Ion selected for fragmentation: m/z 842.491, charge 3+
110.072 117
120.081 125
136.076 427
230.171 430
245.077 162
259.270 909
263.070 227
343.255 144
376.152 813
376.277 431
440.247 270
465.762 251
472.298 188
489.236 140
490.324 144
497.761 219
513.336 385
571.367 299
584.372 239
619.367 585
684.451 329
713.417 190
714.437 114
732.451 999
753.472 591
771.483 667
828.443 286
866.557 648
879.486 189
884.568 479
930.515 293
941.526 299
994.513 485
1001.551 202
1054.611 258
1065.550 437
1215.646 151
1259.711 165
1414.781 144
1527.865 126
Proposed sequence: (tmt)-EIVLSIPYDLVIIDEAHK(tmt) - almost certain, 98%
Calculated mass: 2524.4558 Da
Cleavages seen: 13 of 17
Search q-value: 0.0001
Observed mass: 2524.451 Da
Residues the ladder does not order: E1-I2, P7-D9, L10-V11
Annotated peaks:
110.072	Imm-H
136.076	Imm-Y
230.171	intact tag
245.077	int. DE
376.152	int. PYD
376.277	y_1
472.298	b_2
489.236	int. IPYD
513.336	y_2
571.367	b_3
584.372	y_3
684.451	b_4
713.417	y_4
753.472	b_5-H2O
771.483	b_5
828.443	y_5
866.557	b_6-H2O
884.568	b_6
941.526	y_6
1054.611	y_7
1259.711	b_9

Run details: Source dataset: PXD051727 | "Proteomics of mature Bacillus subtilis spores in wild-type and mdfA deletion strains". In terms of species, the sample is from Bacillus subtilis PY79. Conditions of this sample: strain: PY79; material: mature spores; extract: high pH reversed-phase peptide fraction; fraction: 4. For digestion, trypsin was used. The mass spectrometer used for acquisition was Orbitrap Fusion.